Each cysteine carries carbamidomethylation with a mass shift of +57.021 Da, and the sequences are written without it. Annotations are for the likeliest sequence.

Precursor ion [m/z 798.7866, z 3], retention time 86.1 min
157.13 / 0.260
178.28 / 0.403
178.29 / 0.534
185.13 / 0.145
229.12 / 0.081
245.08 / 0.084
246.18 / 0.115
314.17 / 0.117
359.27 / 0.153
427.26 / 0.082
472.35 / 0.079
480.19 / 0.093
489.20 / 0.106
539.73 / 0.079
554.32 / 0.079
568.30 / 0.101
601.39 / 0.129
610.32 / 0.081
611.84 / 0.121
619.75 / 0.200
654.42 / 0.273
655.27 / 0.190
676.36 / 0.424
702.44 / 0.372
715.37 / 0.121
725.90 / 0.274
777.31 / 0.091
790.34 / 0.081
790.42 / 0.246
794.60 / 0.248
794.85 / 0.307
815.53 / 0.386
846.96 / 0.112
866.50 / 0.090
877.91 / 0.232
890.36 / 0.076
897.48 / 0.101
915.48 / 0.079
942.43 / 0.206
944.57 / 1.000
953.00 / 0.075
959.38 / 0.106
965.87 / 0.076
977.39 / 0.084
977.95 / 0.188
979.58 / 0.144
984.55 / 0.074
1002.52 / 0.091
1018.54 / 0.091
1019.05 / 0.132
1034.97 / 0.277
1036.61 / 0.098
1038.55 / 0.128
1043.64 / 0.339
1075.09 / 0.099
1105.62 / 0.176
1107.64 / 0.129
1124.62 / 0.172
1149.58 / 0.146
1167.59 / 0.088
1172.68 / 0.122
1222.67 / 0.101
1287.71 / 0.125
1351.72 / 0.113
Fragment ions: 944.57 = y8, 676.36 = b13 2+, 815.53 = y7, 702.44 = y6, 1043.64 = y9, 725.90 = b14 2+, 654.42 = b6, 157.13 = a2, 790.42 = b15 2+, 1105.62 = y20 2+, 1124.62 = b21 2+, 359.27 = y3, 185.13 = b2, 979.58 = b9, 1019.05 = b19 2+ isotope, 1107.64 = b11, 601.39 = y5, 1287.71 = y11, 1172.68 = y10, 611.84 = b12 2+, 314.17 = b3, 246.18 = y2, 1351.72 = b13, 846.96 = b16 2+, 897.48 = b17 2+, 1222.67 = b12, 1075.09 = b20 2+, 1036.61 = b10, 1018.54 = b19 2+, 866.50 = b8, 245.08 = DE internal, 427.26 = b4, 229.12 = DI internal, 554.32 = b11 2+, 472.35 = y4, 953.00 = b18-H2O 2+, 984.55 = y18 2+
Likeliest peptide: AIEIKVPDIGADEVEITEILVK
Conf.: 0.99
Modified residues: none | Elemental formula: C108H184N24O36 | Monoisotopic mass: 2393.3305 Da | Intensity explained: 60% | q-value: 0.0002 | Protein match: Dihydrolipoyllysine-residue acetyltransferase component of pyruvate dehydrogenase complex (aceF, P06959) | Protein positions: 2-23 | Measured neutral mass: 2393.338 Da | Residues whose order the peaks leave open: A1-I2, K5-V6, P7-D8

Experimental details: Species of origin: Escherichia coli. Sample details: fraction: peptide SEC fraction 7. Peptides were generated by digestion with trypsin. The fragmentation method was HCD, and the measurements were made on Orbitrap Fusion Lumos.